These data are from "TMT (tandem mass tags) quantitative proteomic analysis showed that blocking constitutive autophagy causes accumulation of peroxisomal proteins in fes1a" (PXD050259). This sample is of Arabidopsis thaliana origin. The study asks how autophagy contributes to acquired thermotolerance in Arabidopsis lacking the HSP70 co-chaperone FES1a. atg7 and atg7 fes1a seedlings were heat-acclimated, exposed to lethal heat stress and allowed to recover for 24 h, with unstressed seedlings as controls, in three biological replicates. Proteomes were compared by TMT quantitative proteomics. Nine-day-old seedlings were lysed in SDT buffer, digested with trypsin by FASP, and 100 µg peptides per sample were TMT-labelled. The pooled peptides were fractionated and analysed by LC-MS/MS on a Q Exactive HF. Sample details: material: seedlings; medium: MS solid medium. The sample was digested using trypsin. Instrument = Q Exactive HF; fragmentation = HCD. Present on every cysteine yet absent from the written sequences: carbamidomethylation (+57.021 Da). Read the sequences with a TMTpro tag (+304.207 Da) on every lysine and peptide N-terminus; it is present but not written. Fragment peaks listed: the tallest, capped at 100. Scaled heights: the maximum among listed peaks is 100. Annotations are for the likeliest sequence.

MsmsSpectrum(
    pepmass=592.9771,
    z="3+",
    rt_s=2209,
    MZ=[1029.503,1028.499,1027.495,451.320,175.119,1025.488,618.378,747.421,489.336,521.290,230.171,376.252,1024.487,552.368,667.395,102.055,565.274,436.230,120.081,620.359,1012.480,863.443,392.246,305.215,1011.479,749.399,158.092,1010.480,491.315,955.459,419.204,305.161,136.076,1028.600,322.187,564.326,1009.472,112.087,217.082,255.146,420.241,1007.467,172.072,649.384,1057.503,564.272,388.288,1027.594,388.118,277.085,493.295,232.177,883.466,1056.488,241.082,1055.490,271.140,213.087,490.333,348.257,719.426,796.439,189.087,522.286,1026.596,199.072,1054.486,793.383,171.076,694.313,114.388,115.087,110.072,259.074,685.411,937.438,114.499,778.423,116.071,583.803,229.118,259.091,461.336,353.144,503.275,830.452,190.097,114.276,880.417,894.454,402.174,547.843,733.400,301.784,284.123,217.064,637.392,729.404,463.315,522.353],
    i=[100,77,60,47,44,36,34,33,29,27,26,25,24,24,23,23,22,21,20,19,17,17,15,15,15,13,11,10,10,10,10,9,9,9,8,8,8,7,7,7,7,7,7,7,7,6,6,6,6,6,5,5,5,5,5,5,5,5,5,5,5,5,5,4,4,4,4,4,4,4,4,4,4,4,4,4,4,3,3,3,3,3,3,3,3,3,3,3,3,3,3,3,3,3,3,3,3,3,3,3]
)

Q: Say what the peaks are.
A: 451.320 y1+, 552.368 y2+, 667.395 y3+, 796.439 y4+, 883.466 y5+, 376.252 b1+, 489.336 b2+, 618.378 b3+, 747.421 b4+, 894.454 b5+, 649.384 y3-H2O+, 778.423 y4-H2O+, 729.404 b4-H2O+, 348.257 a1+, 461.336 a2+, 719.426 a4+, 102.055 imm E, 305.215 intact tag

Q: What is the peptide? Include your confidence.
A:
  AIEEM(ox)SEDTK, confident
Another precursor seems to contribute: SVEENFR, 2+, precursor 592.81. Ions: 175.119 y1+, 322.187 y2+, 436.230 y3+, 491.315 b2+, 565.274 y4+, 620.359 b3+, 694.313 y5+, 749.399 b4+, 793.383 y6+, 863.443 b5+